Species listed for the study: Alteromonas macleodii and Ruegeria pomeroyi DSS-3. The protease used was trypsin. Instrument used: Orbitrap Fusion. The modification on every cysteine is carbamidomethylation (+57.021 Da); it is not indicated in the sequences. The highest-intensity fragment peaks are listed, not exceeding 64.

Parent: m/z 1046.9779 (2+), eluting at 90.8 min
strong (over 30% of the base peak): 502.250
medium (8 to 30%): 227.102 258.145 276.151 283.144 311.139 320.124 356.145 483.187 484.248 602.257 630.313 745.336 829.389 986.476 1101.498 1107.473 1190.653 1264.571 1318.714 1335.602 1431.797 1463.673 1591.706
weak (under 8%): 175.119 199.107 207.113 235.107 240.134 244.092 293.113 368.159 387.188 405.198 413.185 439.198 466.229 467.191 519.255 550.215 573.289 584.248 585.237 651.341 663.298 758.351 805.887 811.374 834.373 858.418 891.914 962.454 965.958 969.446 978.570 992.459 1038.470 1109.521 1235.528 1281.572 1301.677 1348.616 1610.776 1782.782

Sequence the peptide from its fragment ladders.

Taking the precursor at m/z 1046.9779 with its charge of 2+, we get a neutral mass of 2091.941 Da.

With water plus a proton (19.018) as the starting point, the y ladder from the C-terminus reads:
y2 276.151: +257.133 = maybe A + W, or E + K, or R + T; order not shown
y3 405.198: +129.047 = E
y4 502.250: +97.052 = P
y5 573.289: +71.039 = A
y6 630.313: +57.024 = G
y7 745.336: +115.023 = D
y8 858.418: +113.082 = L/I
y9 986.476: +128.058 = Q
y10 1101.498: +115.022 = D
y11 1264.571: +163.073 = Y
y12 1335.602: +71.031 = A
y14 1610.776: +275.174 = maybe F + K; order not shown
From the final y ion to the full peptide (MH+): 482.17 = a gap of unknown composition

b series | from N-terminus | start H+ (1.007):
b2 311.139: +310.132 = maybe F + Y; order not shown
b3 368.159: +57.020 = G
b4 483.187: +115.028 = D
b6 758.351: +275.164 = maybe F + K; order not shown
b7 829.389: +71.038 = A
b8 992.459: +163.070 = Y
b9 1107.473: +115.014 = D
b10 1235.528: +128.055 = Q
b11 1348.616: +113.088 = L/I
b(n) 1591.706: +243.090 = maybe D + Q, or E + N, or G + W; order not shown

So far the sequence reads [310.132 Da]GD[275.164 Da]AYDQLDGAPE[257.133 Da], with masses in place of the unread parts. Mass does not tell L from I, so L stands for either.

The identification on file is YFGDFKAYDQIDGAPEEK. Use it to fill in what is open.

310.132 = YF (calculated 310.132)
275.164 = FK (calculated 275.163)
257.133 = EK (calculated 257.138)
Whole peptide: calculated 2091.943 Da, measured 2091.941.

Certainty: 0.99
Fragment annotation: y2 = 276.15, y3 = 405.20, y4 = 502.25, y5 = 573.29, y6 = 630.31, y7 = 745.34, y8 = 858.42, y9 = 986.48, y10 = 1101.50, y11 = 1264.57, y12 = 1335.60, y14 = 1610.78, y14^2+ = 805.89, y16^2+ = 891.91, b2 = 311.14, b3 = 368.16, b4 = 483.19, b6 = 758.35, b7 = 829.39, b8 = 992.46, b9 = 1107.47, b10 = 1235.53, b11 = 1348.62, b14 = 1591.71, y2-H2O = 258.15, y3-H2O = 387.19, y4-H2O = 484.25, y9-NH3 = 969.45, b7-H2O = 811.37, a2 = 283.14, prec-NH3^2+ = 1038.47, int(PE-CO) = 199.11, int(AY-CO) = 207.11, int(PE) = 227.10, int(AY) = 235.11, int(DQ) = 244.09, int(FGD) = 320.12, int(PEE) = 356.15, int(FGDF) = 467.19